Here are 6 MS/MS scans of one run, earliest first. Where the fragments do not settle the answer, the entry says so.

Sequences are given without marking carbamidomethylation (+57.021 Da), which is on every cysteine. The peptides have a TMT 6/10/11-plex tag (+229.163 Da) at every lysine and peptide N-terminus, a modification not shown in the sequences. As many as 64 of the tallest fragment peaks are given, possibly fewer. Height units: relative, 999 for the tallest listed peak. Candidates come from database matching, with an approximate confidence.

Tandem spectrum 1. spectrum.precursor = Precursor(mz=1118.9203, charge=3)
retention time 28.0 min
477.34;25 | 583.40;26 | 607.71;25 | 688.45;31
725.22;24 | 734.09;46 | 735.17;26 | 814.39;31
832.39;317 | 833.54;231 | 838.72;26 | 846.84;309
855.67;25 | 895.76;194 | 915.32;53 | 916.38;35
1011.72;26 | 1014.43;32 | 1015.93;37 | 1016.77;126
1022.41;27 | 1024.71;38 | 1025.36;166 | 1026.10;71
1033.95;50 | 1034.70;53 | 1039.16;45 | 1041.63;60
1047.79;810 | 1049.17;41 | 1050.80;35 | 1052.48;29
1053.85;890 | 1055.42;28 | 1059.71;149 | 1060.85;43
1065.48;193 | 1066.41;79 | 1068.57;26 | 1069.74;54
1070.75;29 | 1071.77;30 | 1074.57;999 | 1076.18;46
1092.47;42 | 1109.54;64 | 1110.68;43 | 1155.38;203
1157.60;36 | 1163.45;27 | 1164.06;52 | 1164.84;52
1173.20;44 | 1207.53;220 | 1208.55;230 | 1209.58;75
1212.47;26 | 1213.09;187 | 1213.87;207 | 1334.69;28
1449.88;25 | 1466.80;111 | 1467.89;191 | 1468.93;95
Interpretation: TKPTQAAGPSS[Phospho]PQKPPT[Phospho]PEETK selected as M+1 60%; alternatively TKPTQAAGPSS[Phospho]PQ[Deamidated]KPPT[Phospho]PEETK 15%; alternatively TKPTQAAGPS[Phospho]SPQKPPT[Phospho]PEETK selected as M+1 10%; alternatively TKPTQ[Deamidated]AAGPSS[Phospho]PQKPPT[Phospho]PEETK 10%
Marked peaks (best match):
477.34;25 [y2] | 583.40;26 [n/a] | 607.71;25 [n/a] | 688.45;31 [b2]
725.22;24 [n/a] | 734.09;46 [n/a] | 735.17;26 [n/a] | 814.39;31 [y5-H2O]
832.39;317 [y5] | 833.54;231 [n/a] | 838.72;26 [n/a] | 846.84;309 [n/a]
855.67;25 [n/a] | 895.76;194 [y11^2 or b13^2] | 915.32;53 [y6-H3PO4] | 916.38;35 [y6-H3PO4 13C]
1011.72;26 [n/a] | 1014.43;32 [n/a] | 1015.93;37 [n/a] | 1016.77;126 [n/a]
1022.41;27 [n/a] | 1024.71;38 [n/a] | 1025.36;166 [b14-H3PO4^2] | 1026.10;71 [n/a]
1033.95;50 [n/a] | 1034.70;53 [n/a] | 1039.16;45 [n/a] | 1041.63;60 [n/a]
1047.79;810 [n/a] | 1049.17;41 [n/a] | 1050.80;35 [n/a] | 1052.48;29 [n/a]
1053.85;890 [n/a] | 1055.42;28 [n/a] | 1059.71;149 [n/a] | 1060.85;43 [n/a]
1065.48;193 [b14-H2O^2 or b14-NH3^2] | 1066.41;79 [n/a] | 1068.57;26 [b6-NH3] | 1069.74;54 [n/a]
1070.75;29 [n/a] | 1071.77;30 [n/a] | 1074.57;999 [b14^2] | 1076.18;46 [n/a]
1092.47;42 [y7-H2O] | 1109.54;64 [y8-H3PO4] | 1110.68;43 [n/a] | 1155.38;203 [n/a]
1157.60;36 [n/a] | 1163.45;27 [n/a] | 1164.06;52 [n/a] | 1164.84;52 [n/a]
1173.20;44 [n/a] | 1207.53;220 [y8] | 1208.55;230 [n/a] | 1209.58;75 [n/a]
1212.47;26 [n/a] | 1213.09;187 [b17-H3PO4^2] | 1213.87;207 [b8] | 1334.69;28 [n/a]
1449.88;25 [n/a] | 1466.80;111 [y9-H3PO4 or b11-H3PO4] | 1467.89;191 [n/a] | 1468.93;95 [n/a]

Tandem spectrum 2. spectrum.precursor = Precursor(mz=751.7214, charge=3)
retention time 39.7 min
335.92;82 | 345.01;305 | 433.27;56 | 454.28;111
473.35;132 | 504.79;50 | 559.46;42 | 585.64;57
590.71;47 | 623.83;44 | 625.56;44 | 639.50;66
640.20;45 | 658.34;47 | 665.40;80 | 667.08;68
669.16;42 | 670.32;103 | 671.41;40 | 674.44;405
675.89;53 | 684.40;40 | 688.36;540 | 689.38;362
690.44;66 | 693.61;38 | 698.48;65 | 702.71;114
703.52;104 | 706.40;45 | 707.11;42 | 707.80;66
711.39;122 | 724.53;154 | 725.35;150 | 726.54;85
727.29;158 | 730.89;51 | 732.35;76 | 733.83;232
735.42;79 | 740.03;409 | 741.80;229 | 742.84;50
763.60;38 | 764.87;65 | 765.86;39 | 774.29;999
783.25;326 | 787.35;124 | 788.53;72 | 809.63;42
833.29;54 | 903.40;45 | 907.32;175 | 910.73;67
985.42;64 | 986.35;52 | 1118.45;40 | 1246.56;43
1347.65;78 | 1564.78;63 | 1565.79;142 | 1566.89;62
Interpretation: NLATSADT[Phospho]PPSTVPGTGK selected as M+1 35%; alternatively N[Deamidated]LATSADT[Phospho]PPSTVPGTGK 20%; alternatively NLATS[Phospho]ADTPPSTVPGTGK selected as M+1 15%; alternatively NLAT[Phospho]SADTPPSTVPGTGK selected as M+1 10%
Marked peaks (best match):
335.92;82 [n/a] | 345.01;305 [y5^2] | 433.27;56 [y2] | 454.28;111 [n/a]
473.35;132 [n/a] | 504.79;50 [n/a] | 559.46;42 [n/a] | 585.64;57 [n/a]
590.71;47 [n/a] | 623.83;44 [n/a] | 625.56;44 [n/a] | 639.50;66 [b10^2]
640.20;45 [n/a] | 658.34;47 [n/a] | 665.40;80 [n/a] | 667.08;68 [n/a]
669.16;42 [n/a] | 670.32;103 [y5-H2O] | 671.41;40 [n/a] | 674.44;405 [n/a]
675.89;53 [y11^2] | 684.40;40 [n/a] | 688.36;540 [y5] | 689.38;362 [n/a]
690.44;66 [n/a] | 693.61;38 [n/a] | 698.48;65 [n/a] | 702.71;114 [n/a]
703.52;104 [n/a] | 706.40;45 [n/a] | 707.11;42 [n/a] | 707.80;66 [n/a]
711.39;122 [n/a] | 724.53;154 [b12-H2O^2 or y12-H2O^2] | 725.35;150 [n/a] | 726.54;85 [n/a]
727.29;158 [n/a] | 730.89;51 [n/a] | 732.35;76 [n/a] | 733.83;232 [n/a]
735.42;79 [n/a] | 740.03;409 [n/a] | 741.80;229 [n/a] | 742.84;50 [n/a]
763.60;38 [y14-H3PO4^2] | 764.87;65 [n/a] | 765.86;39 [n/a] | 774.29;999 [n/a]
783.25;326 [b13^2] | 787.35;124 [y6 or b6] | 788.53;72 [n/a] | 809.63;42 [n/a]
833.29;54 [n/a] | 903.40;45 [n/a] | 907.32;175 [n/a] | 910.73;67 [n/a]
985.42;64 [b8-H3PO4] | 986.35;52 [n/a] | 1118.45;40 [n/a] | 1246.56;43 [n/a]
1347.65;78 [n/a] | 1564.78;63 [b13] | 1565.79;142 [n/a] | 1566.89;62 [n/a]

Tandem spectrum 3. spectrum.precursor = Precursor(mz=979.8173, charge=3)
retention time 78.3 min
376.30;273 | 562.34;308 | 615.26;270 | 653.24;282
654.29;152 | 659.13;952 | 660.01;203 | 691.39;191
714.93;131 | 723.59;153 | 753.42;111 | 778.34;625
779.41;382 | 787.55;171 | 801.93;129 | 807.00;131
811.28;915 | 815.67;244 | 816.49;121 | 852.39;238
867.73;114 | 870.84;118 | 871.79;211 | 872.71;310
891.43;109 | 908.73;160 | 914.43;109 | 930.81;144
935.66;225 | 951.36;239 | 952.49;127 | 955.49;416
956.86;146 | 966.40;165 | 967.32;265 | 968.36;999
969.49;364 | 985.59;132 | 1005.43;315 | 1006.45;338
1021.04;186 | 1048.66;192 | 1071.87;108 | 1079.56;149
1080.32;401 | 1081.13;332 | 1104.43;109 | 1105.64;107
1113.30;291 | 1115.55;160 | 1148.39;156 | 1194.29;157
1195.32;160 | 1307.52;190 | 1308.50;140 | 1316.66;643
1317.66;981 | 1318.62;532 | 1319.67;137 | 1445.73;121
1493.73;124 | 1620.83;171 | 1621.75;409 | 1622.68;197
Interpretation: QSST[Phospho]PSAPELGQQPDVNISEWK selected as M+1 35%; alternatively QSS[Phospho]TPSAPELGQQPDVNISEWK selected as M+1 20%; alternatively QS[Phospho]STPSAPELGQQPDVNISEWK selected as M+1 20%; alternatively QSSTPS[Phospho]APELGQQPDVN[Deamidated]ISEWK 10%
Marked peaks (best match):
376.30;273 [y1] | 562.34;308 [y2] | 615.26;270 [b4-H3PO4] | 653.24;282 [n/a]
654.29;152 [n/a] | 659.13;952 [y9^2] | 660.01;203 [n/a] | 691.39;191 [y3]
714.93;131 [n/a] | 723.59;153 [n/a] | 753.42;111 [n/a] | 778.34;625 [y4]
779.41;382 [y4 13C] | 787.55;171 [n/a] | 801.93;129 [b13-H2O^2] | 807.00;131 [n/a]
811.28;915 [b13^2] | 815.67;244 [y12^2] | 816.49;121 [n/a] | 852.39;238 [n/a]
867.73;114 [n/a] | 870.84;118 [n/a] | 871.79;211 [y13^2] | 872.71;310 [n/a]
891.43;109 [y5] | 908.73;160 [n/a] | 914.43;109 [n/a] | 930.81;144 [n/a]
935.66;225 [n/a] | 951.36;239 [b7-NH3] | 952.49;127 [b7-NH3 13C] | 955.49;416 [n/a]
956.86;146 [n/a] | 966.40;165 [b16^2] | 967.32;265 [n/a] | 968.36;999 [b7]
969.49;364 [b7 13C] | 985.59;132 [n/a] | 1005.43;315 [y6] | 1006.45;338 [n/a]
1021.04;186 [n/a] | 1048.66;192 [n/a] | 1071.87;108 [n/a] | 1079.56;149 [n/a]
1080.32;401 [b18^2] | 1081.13;332 [n/a] | 1104.43;109 [y7] | 1105.64;107 [n/a]
1113.30;291 [n/a] | 1115.55;160 [n/a] | 1148.39;156 [n/a] | 1194.29;157 [n/a]
1195.32;160 [n/a] | 1307.52;190 [b10] | 1308.50;140 [b10 13C] | 1316.66;643 [y9]
1317.66;981 [n/a] | 1318.62;532 [n/a] | 1319.67;137 [n/a] | 1445.73;121 [n/a]
1493.73;124 [n/a] | 1620.83;171 [b13] | 1621.75;409 [n/a] | 1622.68;197 [n/a]

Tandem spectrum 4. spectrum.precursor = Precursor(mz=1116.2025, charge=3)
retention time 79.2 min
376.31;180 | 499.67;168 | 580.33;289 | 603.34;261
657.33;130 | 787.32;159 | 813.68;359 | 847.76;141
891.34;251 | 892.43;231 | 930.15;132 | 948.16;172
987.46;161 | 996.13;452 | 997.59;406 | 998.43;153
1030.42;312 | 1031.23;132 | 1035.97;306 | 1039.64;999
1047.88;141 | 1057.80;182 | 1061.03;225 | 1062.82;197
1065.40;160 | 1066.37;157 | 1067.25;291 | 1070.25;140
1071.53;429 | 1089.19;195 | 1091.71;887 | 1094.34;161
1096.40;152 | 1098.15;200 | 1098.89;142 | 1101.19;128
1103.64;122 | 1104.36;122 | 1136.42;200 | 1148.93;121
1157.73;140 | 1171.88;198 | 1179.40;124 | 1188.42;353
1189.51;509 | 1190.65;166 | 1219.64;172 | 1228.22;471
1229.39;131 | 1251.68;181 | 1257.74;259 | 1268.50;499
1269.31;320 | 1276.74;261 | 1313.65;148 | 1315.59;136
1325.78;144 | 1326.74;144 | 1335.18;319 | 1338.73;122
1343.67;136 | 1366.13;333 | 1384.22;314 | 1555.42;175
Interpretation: MQNNSSPSISPNTSFTSDGS[Phospho]PSPLGGIK selected as M+1 30%; alternatively MQNNSSPSIS[Phospho]PNTSFTSDGSPSPLGGIK selected as M+1 15%; alternatively MQNNSS[Phospho]PSISPNTSFTSDGSPSPLGGIK selected as M+1 15%; alternatively MQNNSSPSISPNTS[Phospho]FTSDGSPSPLGGIK selected as M+1 5%
The peaks do not settle the modification site.
Marked peaks (best match):
376.31;180 [y1] | 499.67;168 [n/a] | 580.33;289 [n/a] | 603.34;261 [y4 or b3]
657.33;130 [n/a] | 787.32;159 [b5-NH3 or y14-H3PO4^2] | 813.68;359 [y6] | 847.76;141 [n/a]
891.34;251 [b6] | 892.43;231 [n/a] | 930.15;132 [n/a] | 948.16;172 [n/a]
987.46;161 [y17^2] | 996.13;452 [n/a] | 997.59;406 [y8] | 998.43;153 [y8 13C]
1030.42;312 [y19-H3PO4^2] | 1031.23;132 [n/a] | 1035.97;306 [y18^2] | 1039.64;999 [n/a]
1047.88;141 [n/a] | 1057.80;182 [n/a] | 1061.03;225 [n/a] | 1062.82;197 [b18^2]
1065.40;160 [n/a] | 1066.37;157 [n/a] | 1067.25;291 [n/a] | 1070.25;140 [n/a]
1071.53;429 [n/a] | 1089.19;195 [n/a] | 1091.71;887 [b19^2] | 1094.34;161 [n/a]
1096.40;152 [n/a] | 1098.15;200 [n/a] | 1098.89;142 [n/a] | 1101.19;128 [n/a]
1103.64;122 [n/a] | 1104.36;122 [n/a] | 1136.42;200 [y20^2] | 1148.93;121 [n/a]
1157.73;140 [n/a] | 1171.88;198 [n/a] | 1179.40;124 [y21^2 or y22-H3PO4^2] | 1188.42;353 [b9]
1189.51;509 [n/a] | 1190.65;166 [n/a] | 1219.64;172 [n/a] | 1228.22;471 [y22^2]
1229.39;131 [n/a] | 1251.68;181 [n/a] | 1257.74;259 [n/a] | 1268.50;499 [n/a]
1269.31;320 [n/a] | 1276.74;261 [n/a] | 1313.65;148 [n/a] | 1315.59;136 [b23^2 or y24^2]
1325.78;144 [y12-H3PO4] | 1326.74;144 [y12-H3PO4 13C] | 1335.18;319 [n/a] | 1338.73;122 [n/a]
1343.67;136 [n/a] | 1366.13;333 [n/a] | 1384.22;314 [n/a] | 1555.42;175 [n/a]

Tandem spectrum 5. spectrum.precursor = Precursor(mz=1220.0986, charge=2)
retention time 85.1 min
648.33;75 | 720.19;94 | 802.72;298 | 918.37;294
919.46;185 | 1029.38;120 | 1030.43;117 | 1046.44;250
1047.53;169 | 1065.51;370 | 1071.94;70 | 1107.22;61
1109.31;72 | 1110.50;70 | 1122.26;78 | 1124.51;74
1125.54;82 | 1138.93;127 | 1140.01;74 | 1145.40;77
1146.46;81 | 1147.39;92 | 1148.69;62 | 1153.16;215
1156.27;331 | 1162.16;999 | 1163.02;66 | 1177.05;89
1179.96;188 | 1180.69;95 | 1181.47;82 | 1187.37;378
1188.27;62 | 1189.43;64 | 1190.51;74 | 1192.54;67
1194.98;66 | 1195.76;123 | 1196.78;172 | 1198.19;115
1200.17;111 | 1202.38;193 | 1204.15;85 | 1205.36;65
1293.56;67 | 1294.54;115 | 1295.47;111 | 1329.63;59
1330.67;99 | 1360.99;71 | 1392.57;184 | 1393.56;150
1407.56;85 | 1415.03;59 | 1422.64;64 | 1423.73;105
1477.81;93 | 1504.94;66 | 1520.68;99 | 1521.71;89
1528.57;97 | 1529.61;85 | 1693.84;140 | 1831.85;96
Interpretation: VYSS[Phospho]SEFLAVQ[Deamidated]PTPTFAER 45%; alternatively VYSS[Phospho]SEFLAVQPTPTFAER selected as M+1 25%; alternatively VYS[Phospho]SSEFLAVQPTPTFAER selected as M+1 15%; alternatively VYSSS[Phospho]EFLAVQPTPTFAER selected as M+1 5%
Marked peaks (best match):
648.33;75 [b4-H3PO4] | 720.19;94 [y6] | 802.72;298 [n/a] | 918.37;294 [y8]
919.46;185 [y8 13C] | 1029.38;120 [y9-H2O] | 1030.43;117 [n/a] | 1046.44;250 [n/a]
1047.53;169 [n/a] | 1065.51;370 [n/a] | 1071.94;70 [n/a] | 1107.22;61 [n/a]
1109.31;72 [b7] | 1110.50;70 [n/a] | 1122.26;78 [n/a] | 1124.51;74 [b8-H3PO4]
1125.54;82 [n/a] | 1138.93;127 [n/a] | 1140.01;74 [n/a] | 1145.40;77 [n/a]
1146.46;81 [y10] | 1147.39;92 [n/a] | 1148.69;62 [n/a] | 1153.16;215 [n/a]
1156.27;331 [n/a] | 1162.16;999 [n/a] | 1163.02;66 [n/a] | 1177.05;89 [n/a]
1179.96;188 [n/a] | 1180.69;95 [n/a] | 1181.47;82 [n/a] | 1187.37;378 [n/a]
1188.27;62 [n/a] | 1189.43;64 [n/a] | 1190.51;74 [n/a] | 1192.54;67 [n/a]
1194.98;66 [n/a] | 1195.76;123 [b9-H3PO4] | 1196.78;172 [n/a] | 1198.19;115 [n/a]
1200.17;111 [n/a] | 1202.38;193 [n/a] | 1204.15;85 [n/a] | 1205.36;65 [n/a]
1293.56;67 [b9] | 1294.54;115 [b10-H3PO4] | 1295.47;111 [b10-H3PO4 13C] | 1329.63;59 [n/a]
1330.67;99 [y12] | 1360.99;71 [n/a] | 1392.57;184 [b10] | 1393.56;150 [b10 13C]
1407.56;85 [n/a] | 1415.03;59 [n/a] | 1422.64;64 [n/a] | 1423.73;105 [b11-H3PO4]
1477.81;93 [y13] | 1504.94;66 [n/a] | 1520.68;99 [b12-H3PO4] | 1521.71;89 [n/a]
1528.57;97 [n/a] | 1529.61;85 [n/a] | 1693.84;140 [y15] | 1831.85;96 [n/a]

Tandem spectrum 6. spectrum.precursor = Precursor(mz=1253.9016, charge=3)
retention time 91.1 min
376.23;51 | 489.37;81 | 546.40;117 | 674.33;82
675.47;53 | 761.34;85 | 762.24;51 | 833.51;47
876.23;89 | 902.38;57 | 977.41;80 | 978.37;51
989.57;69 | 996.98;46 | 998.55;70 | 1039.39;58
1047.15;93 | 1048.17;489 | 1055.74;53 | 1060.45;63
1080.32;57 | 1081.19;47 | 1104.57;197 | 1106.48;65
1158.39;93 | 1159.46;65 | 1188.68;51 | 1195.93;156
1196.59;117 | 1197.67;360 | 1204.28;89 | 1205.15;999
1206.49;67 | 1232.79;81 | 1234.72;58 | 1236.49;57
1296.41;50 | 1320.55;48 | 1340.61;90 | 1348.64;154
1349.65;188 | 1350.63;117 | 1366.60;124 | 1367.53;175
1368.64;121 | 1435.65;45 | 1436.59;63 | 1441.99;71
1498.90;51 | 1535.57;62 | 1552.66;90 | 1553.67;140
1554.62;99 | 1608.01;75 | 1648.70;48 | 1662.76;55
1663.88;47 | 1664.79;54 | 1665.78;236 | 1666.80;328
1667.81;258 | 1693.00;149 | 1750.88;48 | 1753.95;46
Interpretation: WAYNNSDGGTAWISQES[Phospho]FDVDETDSGAGLK selected as M+1 40%; alternatively WAYNNSDGGTAWIS[Phospho]QESFDVDETDSGAGLK selected as M+1 35%; alternatively WAYNN[Deamidated]SDGGTAWISQES[Phospho]FDVDETDSGAGLK 10%; alternatively WAYN[Deamidated]NSDGGTAWISQES[Phospho]FDVDETDSGAGLK 10%
Marked peaks (best match):
376.23;51 [y1] | 489.37;81 [y2] | 546.40;117 [y3] | 674.33;82 [y5]
675.47;53 [n/a] | 761.34;85 [y6] | 762.24;51 [y6 13C] | 833.51;47 [n/a]
876.23;89 [n/a] | 902.38;57 [n/a] | 977.41;80 [y8] | 978.37;51 [y8 13C]
989.57;69 [n/a] | 996.98;46 [n/a] | 998.55;70 [y17-H3PO4^2] | 1039.39;58 [n/a]
1047.15;93 [n/a] | 1048.17;489 [n/a] | 1055.74;53 [n/a] | 1060.45;63 [n/a]
1080.32;57 [n/a] | 1081.19;47 [n/a] | 1104.57;197 [n/a] | 1106.48;65 [y9]
1158.39;93 [n/a] | 1159.46;65 [n/a] | 1188.68;51 [n/a] | 1195.93;156 [n/a]
1196.59;117 [n/a] | 1197.67;360 [n/a] | 1204.28;89 [n/a] | 1205.15;999 [n/a]
1206.49;67 [n/a] | 1232.79;81 [y20^2] | 1234.72;58 [n/a] | 1236.49;57 [n/a]
1296.41;50 [n/a] | 1320.55;48 [y11] | 1340.61;90 [n/a] | 1348.64;154 [y24-H3PO4^2 or b11-H2O]
1349.65;188 [b11-NH3] | 1350.63;117 [b11-NH3 13C] | 1366.60;124 [b11] | 1367.53;175 [n/a]
1368.64;121 [n/a] | 1435.65;45 [y12] | 1436.59;63 [n/a] | 1441.99;71 [b23^2]
1498.90;51 [n/a] | 1535.57;62 [b12-NH3] | 1552.66;90 [b12] | 1553.67;140 [n/a]
1554.62;99 [n/a] | 1608.01;75 [n/a] | 1648.70;48 [b13-NH3] | 1662.76;55 [n/a]
1663.88;47 [n/a] | 1664.79;54 [n/a] | 1665.78;236 [b13] | 1666.80;328 [n/a]
1667.81;258 [n/a] | 1693.00;149 [n/a] | 1750.88;48 [n/a] | 1753.95;46 [n/a]

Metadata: Sample species: Homo sapiens. Experimental condition: strain: HEK293T; material: cells; extract: phosphopeptide enrichment (Fe-NTA); fraction: 6. Protease: trypsin. Fragmentation was carried out by CID, with Orbitrap Fusion Lumos as the instrument. Fragments were measured at unit resolution, so match them within 0.5 m/z.